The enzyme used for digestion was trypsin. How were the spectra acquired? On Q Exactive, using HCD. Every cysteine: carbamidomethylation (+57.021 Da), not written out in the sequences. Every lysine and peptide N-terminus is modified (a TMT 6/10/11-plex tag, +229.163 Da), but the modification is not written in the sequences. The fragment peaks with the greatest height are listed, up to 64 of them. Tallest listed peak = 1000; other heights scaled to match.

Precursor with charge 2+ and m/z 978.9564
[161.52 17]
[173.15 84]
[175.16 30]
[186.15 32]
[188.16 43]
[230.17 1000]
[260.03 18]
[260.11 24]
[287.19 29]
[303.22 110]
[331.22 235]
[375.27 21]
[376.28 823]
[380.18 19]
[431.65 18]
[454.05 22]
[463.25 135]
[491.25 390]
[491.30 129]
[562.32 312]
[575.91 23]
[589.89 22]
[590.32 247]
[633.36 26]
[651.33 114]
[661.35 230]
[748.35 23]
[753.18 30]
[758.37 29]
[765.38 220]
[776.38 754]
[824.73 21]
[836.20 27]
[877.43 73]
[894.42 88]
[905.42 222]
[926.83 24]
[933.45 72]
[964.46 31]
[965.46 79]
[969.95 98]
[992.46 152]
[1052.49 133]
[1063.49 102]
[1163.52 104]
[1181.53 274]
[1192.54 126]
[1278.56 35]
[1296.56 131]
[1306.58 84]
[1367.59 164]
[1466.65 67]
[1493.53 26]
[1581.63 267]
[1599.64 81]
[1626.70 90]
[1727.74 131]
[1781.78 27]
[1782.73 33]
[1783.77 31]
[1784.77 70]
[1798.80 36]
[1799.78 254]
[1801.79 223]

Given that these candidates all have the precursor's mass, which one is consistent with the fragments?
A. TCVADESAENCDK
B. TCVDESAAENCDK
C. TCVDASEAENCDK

It is A, TCVADESAENCDK. Totals of matched b and y ions: 22 for A, 17 for B and 19 for C.

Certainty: near certain, 99%
Annotation: 230.17: whole tag, 376.28: y1+, 776.38: b5+, 491.25: b2+, 562.32: a3+, 1181.53: y8+, 1581.63: b12+, 590.32: b3+, 331.22: b1+, 661.35: b4+, 905.42: b6+, 765.38: y4+, 1367.59: y10+, 992.46: b7+, 463.25: a2+, 1052.49: y7+, 1296.56: y9+, 491.30: y2+, 1192.54: b9+, 651.33: y3+, 303.22: a1+, 1163.52: y8-H2O+, 1063.49: b8+, 969.95: parent-H2O++, 1626.70: y12+, 894.42: y5+, 1306.58: b10+, 965.46: y6+, 877.43: a6+, 964.46: a7+, 758.37: b5-H2O+, 633.36: a4+, 260.11: CV internal, 748.35: y4-NH3+